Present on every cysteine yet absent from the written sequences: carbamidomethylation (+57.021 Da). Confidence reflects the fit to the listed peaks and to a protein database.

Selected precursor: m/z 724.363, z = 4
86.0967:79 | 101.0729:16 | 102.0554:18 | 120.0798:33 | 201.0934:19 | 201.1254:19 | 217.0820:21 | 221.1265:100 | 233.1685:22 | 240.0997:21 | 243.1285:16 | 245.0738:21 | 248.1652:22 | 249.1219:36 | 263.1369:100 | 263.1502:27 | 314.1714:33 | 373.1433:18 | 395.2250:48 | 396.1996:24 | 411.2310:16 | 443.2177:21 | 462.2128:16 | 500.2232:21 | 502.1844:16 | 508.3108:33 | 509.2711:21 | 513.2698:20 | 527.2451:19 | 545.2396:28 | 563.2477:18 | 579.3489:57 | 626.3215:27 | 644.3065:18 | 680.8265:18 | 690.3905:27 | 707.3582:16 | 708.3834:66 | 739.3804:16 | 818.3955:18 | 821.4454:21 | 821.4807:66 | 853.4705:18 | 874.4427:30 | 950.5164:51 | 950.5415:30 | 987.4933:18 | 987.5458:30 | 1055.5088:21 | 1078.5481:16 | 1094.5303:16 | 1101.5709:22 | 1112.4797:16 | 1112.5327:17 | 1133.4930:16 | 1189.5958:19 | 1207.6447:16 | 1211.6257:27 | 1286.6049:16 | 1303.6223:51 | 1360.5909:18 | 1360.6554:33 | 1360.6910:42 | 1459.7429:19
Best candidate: TFFILHDINSDGVLDEQELEALFTK (0.99)
Modified residues: none
Molecular formula: C132H200N30O43
Theoretical neutral mass: 2893.4386 Da
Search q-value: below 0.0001
Source protein: Nucleobindin-1 (NUCB1, Q02818)
Residues: 247-271
Organism: Homo sapiens
Observed mass: 2893.423 Da
Peak annotations: 86.10 -> imm. L/I, 102.06 -> imm. E, 120.08 -> imm. F, 217.08 -> int. DE-CO, 221.13 -> a2, 245.07 -> int. DE, 248.17 -> y2, 249.12 -> b2, 314.17 -> int. LEA, 395.23 -> y3, 396.20 -> b3, 508.31 -> y4, 509.27 -> b4, 579.35 -> y5, 680.83 -> b12++, 690.39 -> y6-H2O, 708.38 -> y6, 821.48 -> y7, 874.44 -> b7, 950.52 -> y8, 987.55 -> b8, 1101.57 -> b9, 1189.60 -> y10-H2O, 1286.60 -> b11-NH3, 1303.62 -> b11, 1360.66 -> b12, 1459.74 -> b13

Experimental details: The sample under study is from Homo sapiens. Proteins were digested with trypsin. Instrument of acquisition: TripleTOF 5600.